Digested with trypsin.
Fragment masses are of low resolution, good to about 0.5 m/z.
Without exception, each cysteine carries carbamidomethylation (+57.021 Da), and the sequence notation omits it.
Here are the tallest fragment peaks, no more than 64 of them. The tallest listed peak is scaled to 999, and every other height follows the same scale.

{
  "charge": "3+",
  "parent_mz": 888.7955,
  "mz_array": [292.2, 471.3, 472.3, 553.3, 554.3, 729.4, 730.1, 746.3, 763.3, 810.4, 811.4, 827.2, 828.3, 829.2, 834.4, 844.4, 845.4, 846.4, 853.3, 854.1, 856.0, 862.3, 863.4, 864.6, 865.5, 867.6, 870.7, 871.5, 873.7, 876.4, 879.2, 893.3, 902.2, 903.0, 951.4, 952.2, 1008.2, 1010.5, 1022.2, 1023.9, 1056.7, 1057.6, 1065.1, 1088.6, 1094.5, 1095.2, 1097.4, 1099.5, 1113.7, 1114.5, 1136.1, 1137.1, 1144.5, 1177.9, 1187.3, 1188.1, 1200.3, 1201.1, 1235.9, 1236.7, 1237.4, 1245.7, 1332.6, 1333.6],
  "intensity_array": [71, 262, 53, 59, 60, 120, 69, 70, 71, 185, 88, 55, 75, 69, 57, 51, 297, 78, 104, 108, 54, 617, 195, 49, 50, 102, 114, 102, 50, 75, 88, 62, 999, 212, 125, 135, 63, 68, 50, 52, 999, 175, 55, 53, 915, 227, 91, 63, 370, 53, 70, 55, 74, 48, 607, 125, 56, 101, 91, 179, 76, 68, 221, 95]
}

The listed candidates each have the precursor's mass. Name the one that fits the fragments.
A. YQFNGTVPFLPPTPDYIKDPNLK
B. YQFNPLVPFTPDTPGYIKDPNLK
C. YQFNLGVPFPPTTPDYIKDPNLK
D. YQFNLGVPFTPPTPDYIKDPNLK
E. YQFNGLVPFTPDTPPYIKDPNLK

Answer: B, YQFNPLVPFTPDTPGYIKDPNLK. Matched b and y fragment ions: 10 for A, 17 for B, 9 for C, 9 for D and 9 for E.

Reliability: secure
Peak labels:
902.2 y16++
1056.7 y19++
862.3 b7+
1187.3 y21++
1113.7 y20++
845.4 b7-NH3+
471.3 y4+
863.4 b7+ M+1
810.4 y7-NH3+
951.4 y17++
729.4 y13++
853.3 y15++
1097.4 b19++
811.4 y7-NH3+ M+1
846.4 b7-NH3+ M+1
1144.5 y10+
292.2 b2+
763.3 b6+
746.3 b6-NH3+
1245.7 y11+
1008.2 y18++
553.3 b4+
472.3 y4+ M+1